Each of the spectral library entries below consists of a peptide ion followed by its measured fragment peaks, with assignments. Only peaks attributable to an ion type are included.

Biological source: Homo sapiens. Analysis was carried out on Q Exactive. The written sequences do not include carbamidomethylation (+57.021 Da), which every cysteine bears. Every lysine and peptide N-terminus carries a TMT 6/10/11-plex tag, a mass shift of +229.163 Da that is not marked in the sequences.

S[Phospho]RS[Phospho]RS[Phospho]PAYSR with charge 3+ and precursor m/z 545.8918
m/z=112.087, RelativeIntensity=4828, label=immonium R-17
m/z=136.076, RelativeIntensity=1636, label=immonium Y
m/z=157.109, RelativeIntensity=1835, label=y1-18
m/z=158.093, RelativeIntensity=2192, label=y1-17
m/z=175.119, RelativeIntensity=10000, label=y1
m/z=230.170, RelativeIntensity=6131, label=cleaved tag
m/z=245.125, RelativeIntensity=373, label=y2-17
m/z=262.151, RelativeIntensity=708, label=y2
m/z=425.212, RelativeIntensity=673, label=y3
m/z=455.293, RelativeIntensity=1498, label=b2-98
m/z=593.305, RelativeIntensity=7851, label=y5
m/z=662.326, RelativeIntensity=611, label=y6-98
Estimated confidence: 0.99

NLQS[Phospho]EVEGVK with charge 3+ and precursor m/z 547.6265
m/z=102.055, RelativeIntensity=2245, label=immonium E
m/z=230.170, RelativeIntensity=6504, label=cleaved tag
m/z=344.213, RelativeIntensity=1313, label=b1
m/z=376.276, RelativeIntensity=10000, label=y1
m/z=429.303, RelativeIntensity=460, label=a2
m/z=457.298, RelativeIntensity=1903, label=b2
m/z=475.346, RelativeIntensity=752, label=y2
m/z=532.366, RelativeIntensity=4148, label=y3
m/z=585.356, RelativeIntensity=1140, label=b3
m/z=643.398, RelativeIntensity=613, label=y4-18
m/z=654.377, RelativeIntensity=769, label=b4-98
m/z=661.409, RelativeIntensity=1346, label=y4
m/z=783.420, RelativeIntensity=2013, label=b5-98
Estimated confidence: 0.99

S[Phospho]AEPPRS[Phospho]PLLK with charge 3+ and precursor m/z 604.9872
m/z=102.055, RelativeIntensity=1971, label=immonium E
m/z=112.087, RelativeIntensity=1042, label=immonium R-17
m/z=230.170, RelativeIntensity=10000, label=cleaved tag
m/z=370.229, RelativeIntensity=1262, label=b2-98
m/z=376.276, RelativeIntensity=8984, label=y1
m/z=397.168, RelativeIntensity=620, label=b1
m/z=489.360, RelativeIntensity=2463, label=y2
m/z=499.271, RelativeIntensity=2482, label=b3-98
m/z=508.741, RelativeIntensity=525, label=b7-98^2+
m/z=559.866, RelativeIntensity=883, label=y8-98^2+
m/z=569.253, RelativeIntensity=574, label=a3
m/z=597.247, RelativeIntensity=1948, label=b3
m/z=602.444, RelativeIntensity=337, label=y3
m/z=699.496, RelativeIntensity=4226, label=y4
Estimated confidence: 0.99